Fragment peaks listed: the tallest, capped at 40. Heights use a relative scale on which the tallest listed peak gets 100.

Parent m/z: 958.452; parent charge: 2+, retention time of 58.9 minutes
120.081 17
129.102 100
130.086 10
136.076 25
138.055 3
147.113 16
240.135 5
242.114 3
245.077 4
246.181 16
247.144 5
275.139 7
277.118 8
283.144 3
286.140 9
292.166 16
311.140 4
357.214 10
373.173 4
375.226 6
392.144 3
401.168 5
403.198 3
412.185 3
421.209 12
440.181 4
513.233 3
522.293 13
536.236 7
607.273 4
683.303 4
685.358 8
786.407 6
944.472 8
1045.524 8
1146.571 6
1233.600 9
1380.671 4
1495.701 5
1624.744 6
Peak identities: [(120.08, "imm(F)"), (129.10, "y1-H2O"), (130.09, "y1-NH3"), (136.08, "imm(Y)"), (147.11, "y1"), (245.08, "internal ED"), (246.18, "y2"), (275.14, "b2-NH3"), (277.12, "internal FE"), (283.14, "internal YF-CO"), (292.17, "b2"), (311.14, "internal YF"), (357.21, "y3-H2O"), (373.17, "internal KED"), (375.23, "y3"), (392.14, "internal EDF"), (403.20, "b3-H2O"), (412.19, "internal TYF"), (421.21, "b3"), (440.18, "internal YFE"), (513.23, "internal TTYF"), (522.29, "y4"), (536.24, "b4"), (607.27, "b11-H2O^2"), (683.30, "b5"), (685.36, "y5"), (786.41, "y6"), (944.47, "y8"), (1045.52, "y9"), (1146.57, "y10"), (1233.60, "y11"), (1380.67, "y12"), (1495.70, "y13"), (1624.74, "y14")]
Interpretation: YKEDFSTTGTTYFEVK
Estimated probability: 99%
Mods: none | Molecular formula: C88H126N18O30 | Calculated mass: 1914.8887 Da | Explained intensity: 92% | Bonds covered: 13 of 15 | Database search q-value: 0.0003 | Neutral mass: 1914.889 Da | Residues whose order the peaks leave open: Y1-K2, G9-T10

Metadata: The proteins underwent trypsin digestion. Spectra were acquired by HCD fragmentation; the instrument was Q Exactive.